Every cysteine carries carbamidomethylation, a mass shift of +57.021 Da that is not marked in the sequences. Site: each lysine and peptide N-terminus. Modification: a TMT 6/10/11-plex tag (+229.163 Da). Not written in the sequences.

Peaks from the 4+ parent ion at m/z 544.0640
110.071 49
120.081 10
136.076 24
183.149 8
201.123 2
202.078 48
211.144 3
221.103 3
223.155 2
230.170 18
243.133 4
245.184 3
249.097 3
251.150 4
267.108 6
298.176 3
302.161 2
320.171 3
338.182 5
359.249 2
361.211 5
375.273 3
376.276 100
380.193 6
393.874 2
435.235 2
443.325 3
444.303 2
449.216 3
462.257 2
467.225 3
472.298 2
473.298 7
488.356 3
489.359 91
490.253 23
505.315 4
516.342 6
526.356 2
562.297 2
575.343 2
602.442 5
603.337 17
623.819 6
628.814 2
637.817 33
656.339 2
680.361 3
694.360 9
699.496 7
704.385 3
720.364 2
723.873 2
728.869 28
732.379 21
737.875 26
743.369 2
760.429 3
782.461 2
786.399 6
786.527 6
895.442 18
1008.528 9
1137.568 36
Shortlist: {"MELEYIEHLSPILK": "50%", "MELEYIEHISPILK": "50%"}
Peak annotations for the leading candidate:
- y1+, 376.276
- y2+, 489.359
- y2++, 245.184
- y3+, 602.442
- y4+, 699.496
- y5+, 786.527
- b1+, 361.211
- b2+, 490.253
- b3+, 603.337
- b4+, 732.379
- b5+, 895.442
- b6+, 1008.528
- b7+, 1137.568
- b8++, 637.817
- b9++, 694.360
- b10++, 737.875
- b11++, 786.399
- y1-NH3+, 359.249
- b8-H2O++, 628.814
- b10-H2O++, 728.869
- a2+, 462.257
- a3+, 575.343
- a4+, 704.385
- PI-CO internal, 183.149
- LS internal, 201.123
- PI internal, 211.144
- HL-CO internal, 223.155
- EL internal, 243.133
- EH-H2O internal, 249.097
- HL internal, 251.150
- EH internal, 267.108
- LSP internal, 298.176
- HLS-H2O internal, 320.171
- HLS internal, 338.182
- IEH internal, 380.193
- HLSP internal, 435.235
- EHLS internal, 467.225
- imm H, 110.071
- imm Y, 136.076
- cleaved tag, 230.170

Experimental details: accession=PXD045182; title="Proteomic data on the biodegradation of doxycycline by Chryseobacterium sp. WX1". The analysed material came from Chryseobacterium sp. P567. Conditions of this sample: strain: WX1; material: cells; time: 24 h; medium: doxycycline degradation medium. The digest was prepared with trypsin. Fragment spectra were generated by HCD and measured on Orbitrap Exploris 480.